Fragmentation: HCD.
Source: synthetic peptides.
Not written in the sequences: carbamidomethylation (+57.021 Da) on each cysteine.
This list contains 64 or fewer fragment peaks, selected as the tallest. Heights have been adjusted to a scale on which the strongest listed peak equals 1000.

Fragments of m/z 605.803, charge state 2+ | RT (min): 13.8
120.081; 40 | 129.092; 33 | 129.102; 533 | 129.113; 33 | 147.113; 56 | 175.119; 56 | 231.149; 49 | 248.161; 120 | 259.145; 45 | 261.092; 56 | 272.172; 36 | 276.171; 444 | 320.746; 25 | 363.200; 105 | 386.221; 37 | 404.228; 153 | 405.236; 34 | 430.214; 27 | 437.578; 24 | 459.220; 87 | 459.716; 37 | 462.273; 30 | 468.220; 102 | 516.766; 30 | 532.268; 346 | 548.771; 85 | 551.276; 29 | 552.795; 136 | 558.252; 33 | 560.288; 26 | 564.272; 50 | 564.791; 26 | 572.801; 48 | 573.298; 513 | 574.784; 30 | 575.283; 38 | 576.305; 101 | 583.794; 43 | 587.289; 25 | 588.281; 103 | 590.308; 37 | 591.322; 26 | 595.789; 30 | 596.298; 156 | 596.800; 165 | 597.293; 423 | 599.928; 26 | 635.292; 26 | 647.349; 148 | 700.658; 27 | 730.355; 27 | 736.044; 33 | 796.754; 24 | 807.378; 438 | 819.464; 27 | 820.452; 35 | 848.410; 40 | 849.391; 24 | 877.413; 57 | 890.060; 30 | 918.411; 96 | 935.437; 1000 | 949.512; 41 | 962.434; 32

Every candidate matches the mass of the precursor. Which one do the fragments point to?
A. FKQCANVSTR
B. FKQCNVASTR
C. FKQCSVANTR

Candidate A: FKQCANVSTR. How many b and y ions does each candidate match? 13 for A, 10 for B and 8 for C.

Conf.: near certain
Fragment ions: 120.08 imm(F); 129.11 imm(R); 175.12 y1; 259.15 b2-NH3; 276.17 b2; 363.20 y3; 386.22 b3-H2O; 404.23 b3; 459.22 b8-H2O++; 459.72 b8-NH3++; 462.27 y4; 468.22 b8++; 532.27 y9++; 576.31 y5; 596.80 prec-H2O++; 597.29 prec-NH3++; 635.29 b5; 647.35 y6; 807.38 y7; 848.41 b7; 918.41 b8-NH3; 935.44 b8